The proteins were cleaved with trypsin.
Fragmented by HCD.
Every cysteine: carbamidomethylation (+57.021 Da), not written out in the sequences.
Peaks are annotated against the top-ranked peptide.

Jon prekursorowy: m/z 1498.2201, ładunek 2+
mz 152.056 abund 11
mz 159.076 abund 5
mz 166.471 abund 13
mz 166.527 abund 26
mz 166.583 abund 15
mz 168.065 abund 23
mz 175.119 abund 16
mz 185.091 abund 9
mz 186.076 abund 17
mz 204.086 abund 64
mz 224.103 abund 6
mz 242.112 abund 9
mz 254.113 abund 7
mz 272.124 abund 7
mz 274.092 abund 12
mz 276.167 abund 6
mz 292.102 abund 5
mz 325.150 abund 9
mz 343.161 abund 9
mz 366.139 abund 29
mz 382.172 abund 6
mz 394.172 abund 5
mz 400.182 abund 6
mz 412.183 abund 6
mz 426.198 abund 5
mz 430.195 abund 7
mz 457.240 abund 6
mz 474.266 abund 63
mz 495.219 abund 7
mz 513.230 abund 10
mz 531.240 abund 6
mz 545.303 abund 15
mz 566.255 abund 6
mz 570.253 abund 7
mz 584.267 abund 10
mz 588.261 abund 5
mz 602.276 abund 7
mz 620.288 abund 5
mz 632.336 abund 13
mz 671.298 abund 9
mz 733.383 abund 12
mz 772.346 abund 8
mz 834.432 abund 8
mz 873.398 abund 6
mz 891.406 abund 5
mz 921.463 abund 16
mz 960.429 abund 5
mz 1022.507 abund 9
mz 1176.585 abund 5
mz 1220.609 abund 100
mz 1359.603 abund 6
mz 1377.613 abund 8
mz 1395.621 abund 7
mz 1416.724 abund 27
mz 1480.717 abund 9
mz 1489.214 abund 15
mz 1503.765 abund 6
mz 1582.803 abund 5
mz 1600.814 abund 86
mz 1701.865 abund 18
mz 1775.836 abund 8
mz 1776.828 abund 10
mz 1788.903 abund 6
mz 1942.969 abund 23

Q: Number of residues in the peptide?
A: 32 amino acid residues.

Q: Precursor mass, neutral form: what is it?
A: 2994.426 Da, where the mass equals 2 times (m/z − 1.00728).

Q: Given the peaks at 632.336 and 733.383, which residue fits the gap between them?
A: Observed difference: 101.047. Matching residue: threonine (T). Residue mass: 101.048.

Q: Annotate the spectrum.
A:
y1: 175.119
y2: 276.167
y4: 474.266
y5: 545.303
y6: 632.336
y7: 733.383
y8: 834.432
y9: 921.463
y10: 1022.507
y12: 1220.609
y14: 1416.724
y15: 1503.765
y16: 1600.814
y17: 1701.865
y18: 1788.903
y20: 1942.969
b7: 620.288
b16: 1395.621
b20: 1775.836
y4-17: 457.240
y16-18: 1582.803
b2-18: 185.091
b3-18: 272.124
b4-18: 343.161
b5-18: 430.195
b6-18: 531.240
b7-18: 602.276
b10-18: 891.406
b16-18: 1377.613
p-18(2+): 1489.214
int. SA: 159.076
int. SGP-18: 224.103
int. SGP: 242.112
b20 13C: 1776.828

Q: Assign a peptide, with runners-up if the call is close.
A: TTSASTASTTSGPGSTPSPVPTTSTTSAPTTR, probability 0.99